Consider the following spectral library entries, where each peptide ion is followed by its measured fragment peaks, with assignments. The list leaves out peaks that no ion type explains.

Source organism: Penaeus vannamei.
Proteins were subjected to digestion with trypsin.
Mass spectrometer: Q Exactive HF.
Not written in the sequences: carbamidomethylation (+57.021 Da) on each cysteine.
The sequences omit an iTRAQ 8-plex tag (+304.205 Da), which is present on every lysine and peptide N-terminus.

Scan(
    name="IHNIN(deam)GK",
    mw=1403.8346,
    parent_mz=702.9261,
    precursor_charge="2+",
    mz=[110.071,305.209,390.300,418.294,451.315,508.337,555.351,623.361,669.399,782.486,850.483,897.510,987.558],
    intensity=[77,79,17,81,100,87,20,45,41,20,19,39,33],
    ion=["imm. H","whole tag","a1","b1","y1","y2","b2","y3","b3","b4","y5","b5","y6"]
)
ID confidence: 0.99

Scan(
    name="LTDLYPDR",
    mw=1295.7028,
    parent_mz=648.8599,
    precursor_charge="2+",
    mz=[112.087,136.076,158.093,175.119,305.209,370.173,387.197,418.294,634.367,663.346,747.452,879.422],
    intensity=[10,34,10,100,29,18,11,34,20,38,9,18],
    ion=["imm. R-NH3","imm. Y","y1-NH3","y1","whole tag","y3-NH3","y3","b1","b3","y5","b4","y7"]
)
ID confidence: 0.95